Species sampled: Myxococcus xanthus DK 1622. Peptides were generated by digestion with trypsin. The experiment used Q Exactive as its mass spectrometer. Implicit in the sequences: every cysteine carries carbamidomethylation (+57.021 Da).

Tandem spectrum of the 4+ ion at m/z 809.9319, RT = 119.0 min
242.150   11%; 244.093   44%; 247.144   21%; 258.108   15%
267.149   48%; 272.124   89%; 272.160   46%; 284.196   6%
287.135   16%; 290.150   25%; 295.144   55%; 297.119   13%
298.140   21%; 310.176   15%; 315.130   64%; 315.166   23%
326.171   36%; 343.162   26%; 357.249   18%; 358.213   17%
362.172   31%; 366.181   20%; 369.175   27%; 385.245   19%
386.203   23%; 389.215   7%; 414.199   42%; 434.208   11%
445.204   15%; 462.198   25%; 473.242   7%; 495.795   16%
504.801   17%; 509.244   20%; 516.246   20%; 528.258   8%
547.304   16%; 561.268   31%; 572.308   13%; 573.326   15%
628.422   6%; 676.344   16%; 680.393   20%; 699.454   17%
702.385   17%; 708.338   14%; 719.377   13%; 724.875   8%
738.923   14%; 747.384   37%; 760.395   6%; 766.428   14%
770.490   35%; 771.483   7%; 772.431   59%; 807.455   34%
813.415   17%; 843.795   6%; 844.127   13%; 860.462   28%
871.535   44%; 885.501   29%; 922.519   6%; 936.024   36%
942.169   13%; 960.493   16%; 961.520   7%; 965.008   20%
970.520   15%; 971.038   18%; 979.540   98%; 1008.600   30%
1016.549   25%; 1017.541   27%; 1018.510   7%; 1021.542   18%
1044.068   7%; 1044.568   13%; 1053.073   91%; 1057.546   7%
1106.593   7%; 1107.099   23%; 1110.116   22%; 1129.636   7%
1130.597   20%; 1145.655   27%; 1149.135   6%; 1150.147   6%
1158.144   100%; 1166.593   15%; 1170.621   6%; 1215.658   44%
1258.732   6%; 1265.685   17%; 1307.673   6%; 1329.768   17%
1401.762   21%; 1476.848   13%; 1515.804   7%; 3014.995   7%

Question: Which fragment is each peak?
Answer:
- 1158.144: y22++
- 979.540: y19++
- 1053.073: y20++
- 272.124: b3+
- 315.130: internal GDAA
- 772.431: y22+++
- 295.144: internal FF
- 267.149: internal FF-CO
- 244.093: internal GDA
- 1215.658: y23++
- 871.535: y9+
- 414.199: b5+
- 326.171: internal DPL
- 936.024: y18++
- 770.490: y8+
- 807.455: y15++
- 561.268: b6+
- 362.172: internal FVD
- 1008.600: y10+
- 885.501: y17++
- 1145.655: y11+
- 343.162: b4+
- 290.150: internal AAF
- 315.166: a4+
- 386.203: a5+
- 247.144: internal FV
- 366.181: internal AFF
- 509.244: internal FFVD
- 1021.542: b30+++
- 1329.768: y13+
- 702.385: y20+++
- 358.213: internal PLF
- 699.454: y7+
- 504.801: y10++
- 495.795: y10-H2O++
- 258.108: internal DAA
- 573.326: y11++
- 738.923: y14++
- 708.338: b7+
- 1476.848: y14+
- 844.127: y24+++ M+1
- 1044.568: y20-NH3++
- 242.150: internal AAV
- 473.242: internal DPLF
- 1044.068: y20-H2O++
- 1258.732: y12+
- 284.196: internal AVL
- 1149.135: y22-H2O++
- 843.795: y24+++

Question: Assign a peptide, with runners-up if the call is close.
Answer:
* VGDAAFFVDPLFSTGVHFALHHTAAAAVLVR | 0.99

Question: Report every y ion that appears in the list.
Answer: y7, y8, y9, y10, y11, y12, y13, y14, y15, y17, y18, y19, y20, y22, y23 and y24.